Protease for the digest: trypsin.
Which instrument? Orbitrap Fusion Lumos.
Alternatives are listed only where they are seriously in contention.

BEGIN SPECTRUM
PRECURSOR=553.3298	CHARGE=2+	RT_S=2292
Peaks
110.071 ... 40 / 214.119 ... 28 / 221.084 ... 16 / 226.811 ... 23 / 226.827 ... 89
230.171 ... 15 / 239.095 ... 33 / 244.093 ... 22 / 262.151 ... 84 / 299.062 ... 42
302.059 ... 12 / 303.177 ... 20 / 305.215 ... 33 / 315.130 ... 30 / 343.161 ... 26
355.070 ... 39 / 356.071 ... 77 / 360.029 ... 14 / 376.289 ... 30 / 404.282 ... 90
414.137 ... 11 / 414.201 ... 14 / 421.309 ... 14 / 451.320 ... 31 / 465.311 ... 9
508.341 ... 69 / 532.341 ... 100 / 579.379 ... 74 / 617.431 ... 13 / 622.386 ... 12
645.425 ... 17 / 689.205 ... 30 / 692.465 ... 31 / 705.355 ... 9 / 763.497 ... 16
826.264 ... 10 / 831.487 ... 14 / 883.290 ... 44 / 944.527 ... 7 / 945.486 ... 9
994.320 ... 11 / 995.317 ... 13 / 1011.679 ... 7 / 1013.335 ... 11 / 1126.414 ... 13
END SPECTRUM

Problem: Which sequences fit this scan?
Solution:
1) VNEALAGK(tmtpro)	0.99

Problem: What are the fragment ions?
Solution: {"b2": 214.119, "intact tag": 305.215, "internal NEA": 315.130, "b3": 343.161, "b4": 414.201, "y1": 451.320, "y2": 508.341, "y3": 579.379, "y4": 692.465, "y5": 763.497}

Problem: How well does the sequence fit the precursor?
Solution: Since the calculated m/z is 553.3305, the error works out to -1.2 ppm.